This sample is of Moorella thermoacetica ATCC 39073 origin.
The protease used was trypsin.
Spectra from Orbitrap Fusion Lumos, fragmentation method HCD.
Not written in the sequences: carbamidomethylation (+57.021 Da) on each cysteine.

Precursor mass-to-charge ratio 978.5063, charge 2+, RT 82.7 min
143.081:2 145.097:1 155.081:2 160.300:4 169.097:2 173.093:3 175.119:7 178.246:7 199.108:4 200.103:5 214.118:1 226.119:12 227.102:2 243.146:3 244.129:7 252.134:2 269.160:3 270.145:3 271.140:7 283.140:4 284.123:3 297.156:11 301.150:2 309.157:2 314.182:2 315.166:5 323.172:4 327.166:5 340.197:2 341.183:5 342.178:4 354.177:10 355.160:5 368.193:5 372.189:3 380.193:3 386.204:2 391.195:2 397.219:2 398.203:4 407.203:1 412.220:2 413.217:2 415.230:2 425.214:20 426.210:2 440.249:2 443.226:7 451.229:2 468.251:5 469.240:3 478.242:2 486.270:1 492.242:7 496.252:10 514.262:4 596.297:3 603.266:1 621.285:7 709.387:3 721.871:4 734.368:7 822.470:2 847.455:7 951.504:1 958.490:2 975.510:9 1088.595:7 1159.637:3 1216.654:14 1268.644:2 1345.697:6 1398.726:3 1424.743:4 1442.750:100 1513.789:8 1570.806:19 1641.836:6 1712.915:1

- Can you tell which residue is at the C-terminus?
  Residue: arginine (R).

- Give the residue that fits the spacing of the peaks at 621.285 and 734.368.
  For a gap of 113.083, the match is leucine or isoleucine (L/I), with residue mass 113.084.

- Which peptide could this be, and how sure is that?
  AATAAGAPEGAIQLIETTDR (very high, 99%)

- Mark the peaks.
  b(2) (143.081), int AT-CO (145.097), int AT-H2O (155.081), int AP (169.097), int AT (173.093), y(1) (175.119), int PE-CO (199.108), int AAG (200.103), b(3)-H2O (226.119), int PE (227.102), b(3) (244.129), int AAGA (271.140), int PEG (284.123), b(4)-H2O (297.156), int TAAG (301.150), b(4) (315.166), int GAPE (355.160), b(5)-H2O (368.193), b(5) (386.204), y(3) (391.195), a(6) (415.230), b(6)-H2O (425.214), b(6) (443.226), a(7) (486.270), y(4) (492.242), b(7)-H2O (496.252), b(7) (514.262), y(5) (621.285), y(13)(2+) (721.871), y(6) (734.368), y(7) (847.455), y(8)-NH3 (958.490), y(8) (975.510), y(9) (1088.595), y(10) (1159.637), y(11) (1216.654), y(12) (1345.697), y(13)-H2O (1424.743), y(13) (1442.750), y(14) (1513.789), y(15) (1570.806), y(16) (1641.836)